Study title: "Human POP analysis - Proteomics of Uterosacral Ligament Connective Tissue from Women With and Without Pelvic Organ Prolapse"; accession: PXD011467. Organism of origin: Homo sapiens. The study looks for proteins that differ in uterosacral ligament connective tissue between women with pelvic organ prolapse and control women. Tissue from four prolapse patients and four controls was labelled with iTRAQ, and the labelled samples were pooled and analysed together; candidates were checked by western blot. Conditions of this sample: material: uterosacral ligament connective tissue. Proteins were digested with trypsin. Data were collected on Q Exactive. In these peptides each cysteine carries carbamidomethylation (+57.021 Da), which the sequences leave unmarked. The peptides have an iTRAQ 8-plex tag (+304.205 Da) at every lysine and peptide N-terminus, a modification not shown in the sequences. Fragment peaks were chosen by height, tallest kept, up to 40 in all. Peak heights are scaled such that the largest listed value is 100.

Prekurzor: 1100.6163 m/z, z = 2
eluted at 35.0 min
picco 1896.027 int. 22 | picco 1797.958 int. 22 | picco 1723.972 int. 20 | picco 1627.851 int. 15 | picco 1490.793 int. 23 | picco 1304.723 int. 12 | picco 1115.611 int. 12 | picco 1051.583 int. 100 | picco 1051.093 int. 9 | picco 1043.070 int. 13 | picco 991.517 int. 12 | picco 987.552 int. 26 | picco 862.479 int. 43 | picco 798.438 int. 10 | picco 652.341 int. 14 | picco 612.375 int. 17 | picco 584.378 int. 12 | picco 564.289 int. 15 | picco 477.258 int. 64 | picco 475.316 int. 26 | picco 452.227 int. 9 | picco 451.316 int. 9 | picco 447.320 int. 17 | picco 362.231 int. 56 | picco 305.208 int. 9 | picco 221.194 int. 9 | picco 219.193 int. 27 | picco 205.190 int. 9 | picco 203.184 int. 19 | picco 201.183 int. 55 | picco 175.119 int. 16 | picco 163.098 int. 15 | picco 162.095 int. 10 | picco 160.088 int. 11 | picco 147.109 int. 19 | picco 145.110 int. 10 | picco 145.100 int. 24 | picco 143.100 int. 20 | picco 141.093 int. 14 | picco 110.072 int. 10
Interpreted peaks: y1 at 175.119; b1 at 362.231; y3 at 452.227; b2 at 477.258; b3 at 564.289; y5 at 652.341; y7 at 862.479; y13 at 1723.972
Proposed peptides:
1. GDSPASSKPISINYR (99%)
PTMs: only the fixed ones
Chemical formula: C82[13C]14H158N26[15N]2O30
Theoretical neutral mass: 2199.2109 Da
Bond coverage: 7 of 14
Protein: Fibronectin (FN1, P02751)
Protein positions: 1616-1630
Species: Homo sapiens
Measured neutral mass: 2199.218 Da